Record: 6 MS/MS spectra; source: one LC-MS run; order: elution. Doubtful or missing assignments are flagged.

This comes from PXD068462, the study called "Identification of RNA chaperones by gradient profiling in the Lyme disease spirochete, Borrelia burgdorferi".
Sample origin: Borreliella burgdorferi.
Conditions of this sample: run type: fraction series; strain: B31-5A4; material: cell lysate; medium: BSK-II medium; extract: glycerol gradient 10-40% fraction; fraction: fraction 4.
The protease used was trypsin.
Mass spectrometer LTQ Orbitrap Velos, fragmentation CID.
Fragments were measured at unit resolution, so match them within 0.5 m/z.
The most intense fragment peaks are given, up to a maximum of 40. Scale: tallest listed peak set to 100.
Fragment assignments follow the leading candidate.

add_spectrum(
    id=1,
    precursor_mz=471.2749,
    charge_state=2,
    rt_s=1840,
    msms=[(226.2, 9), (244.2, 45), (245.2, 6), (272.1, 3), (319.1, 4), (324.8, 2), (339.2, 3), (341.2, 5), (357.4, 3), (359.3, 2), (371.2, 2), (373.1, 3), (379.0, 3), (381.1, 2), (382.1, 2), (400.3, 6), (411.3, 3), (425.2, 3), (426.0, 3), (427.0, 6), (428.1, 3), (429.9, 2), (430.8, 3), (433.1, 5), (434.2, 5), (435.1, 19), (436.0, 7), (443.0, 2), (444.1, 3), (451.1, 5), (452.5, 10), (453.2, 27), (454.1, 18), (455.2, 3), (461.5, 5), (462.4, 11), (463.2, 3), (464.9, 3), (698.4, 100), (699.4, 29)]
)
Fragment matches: nothing assigned
First choice: unknown

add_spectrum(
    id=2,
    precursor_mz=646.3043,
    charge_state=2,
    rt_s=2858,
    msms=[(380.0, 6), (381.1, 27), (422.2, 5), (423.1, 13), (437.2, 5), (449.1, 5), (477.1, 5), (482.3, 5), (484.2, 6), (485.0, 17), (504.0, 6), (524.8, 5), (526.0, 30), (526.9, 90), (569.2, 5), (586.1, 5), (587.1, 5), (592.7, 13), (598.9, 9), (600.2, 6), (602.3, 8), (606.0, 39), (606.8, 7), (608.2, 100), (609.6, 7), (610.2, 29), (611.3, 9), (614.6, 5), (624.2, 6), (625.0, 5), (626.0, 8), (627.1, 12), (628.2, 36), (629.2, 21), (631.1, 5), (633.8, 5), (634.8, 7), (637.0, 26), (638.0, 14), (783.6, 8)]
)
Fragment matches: nothing assigned
First choice: none found

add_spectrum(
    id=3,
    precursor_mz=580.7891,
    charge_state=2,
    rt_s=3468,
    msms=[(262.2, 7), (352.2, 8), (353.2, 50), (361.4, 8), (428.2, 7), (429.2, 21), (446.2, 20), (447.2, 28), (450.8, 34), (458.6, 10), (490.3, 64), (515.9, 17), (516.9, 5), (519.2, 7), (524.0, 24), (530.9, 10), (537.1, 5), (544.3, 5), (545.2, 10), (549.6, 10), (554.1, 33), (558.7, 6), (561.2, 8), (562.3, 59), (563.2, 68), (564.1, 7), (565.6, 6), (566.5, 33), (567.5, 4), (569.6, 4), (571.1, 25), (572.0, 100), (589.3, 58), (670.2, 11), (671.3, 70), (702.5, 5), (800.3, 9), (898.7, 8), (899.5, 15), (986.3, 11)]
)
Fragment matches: nothing assigned
First choice: no confident match

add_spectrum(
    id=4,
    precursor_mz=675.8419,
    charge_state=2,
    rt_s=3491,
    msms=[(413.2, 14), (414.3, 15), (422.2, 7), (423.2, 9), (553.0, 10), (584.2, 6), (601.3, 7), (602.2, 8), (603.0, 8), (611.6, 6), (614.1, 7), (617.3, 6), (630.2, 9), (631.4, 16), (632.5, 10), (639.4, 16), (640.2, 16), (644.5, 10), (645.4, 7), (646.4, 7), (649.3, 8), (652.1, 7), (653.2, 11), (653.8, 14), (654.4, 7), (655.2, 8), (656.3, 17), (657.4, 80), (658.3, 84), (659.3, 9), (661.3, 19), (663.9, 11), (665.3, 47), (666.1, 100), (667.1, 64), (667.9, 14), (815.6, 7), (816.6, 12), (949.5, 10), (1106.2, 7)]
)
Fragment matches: nothing assigned
First choice: no peptide assigned

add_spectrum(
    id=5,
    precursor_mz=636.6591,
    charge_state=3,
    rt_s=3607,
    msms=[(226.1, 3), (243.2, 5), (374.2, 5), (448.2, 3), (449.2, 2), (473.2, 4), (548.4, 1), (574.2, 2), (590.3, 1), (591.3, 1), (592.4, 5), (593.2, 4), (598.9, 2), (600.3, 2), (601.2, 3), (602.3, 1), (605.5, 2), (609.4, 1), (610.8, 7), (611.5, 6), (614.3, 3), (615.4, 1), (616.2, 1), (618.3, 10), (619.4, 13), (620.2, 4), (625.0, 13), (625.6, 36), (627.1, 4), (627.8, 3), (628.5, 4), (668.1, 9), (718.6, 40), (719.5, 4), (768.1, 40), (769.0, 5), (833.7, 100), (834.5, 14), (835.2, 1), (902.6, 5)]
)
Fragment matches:
610.8: y10 2+
668.1: y11 2+ +N
718.6: y12 2+ +T
768.1: y13 2+ +V
833.7: y14 2+ +M
243.2: b2 +NQ
374.2: b3 +M
473.2: b4 +V
226.1: b2-NH3
First choice: NQMVTNPENTIYSIKR 90%
Precursor error: -0.9 ppm
Protein: Chaperone protein DnaK (dnaK, P0C922)
Order taken from the database: N1-Q2, P7-R16

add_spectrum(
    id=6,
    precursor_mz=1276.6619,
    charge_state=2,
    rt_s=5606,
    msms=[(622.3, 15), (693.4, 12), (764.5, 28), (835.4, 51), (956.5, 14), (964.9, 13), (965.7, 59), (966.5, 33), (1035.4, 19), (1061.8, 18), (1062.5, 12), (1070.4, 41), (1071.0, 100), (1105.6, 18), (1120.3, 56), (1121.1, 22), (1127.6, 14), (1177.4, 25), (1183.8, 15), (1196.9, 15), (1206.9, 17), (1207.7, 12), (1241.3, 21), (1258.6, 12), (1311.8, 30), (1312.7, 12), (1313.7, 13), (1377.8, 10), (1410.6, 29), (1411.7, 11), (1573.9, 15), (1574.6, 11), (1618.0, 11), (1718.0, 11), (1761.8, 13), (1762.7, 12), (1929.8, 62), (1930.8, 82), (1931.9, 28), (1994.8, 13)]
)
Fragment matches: nothing assigned
First choice: no reliable match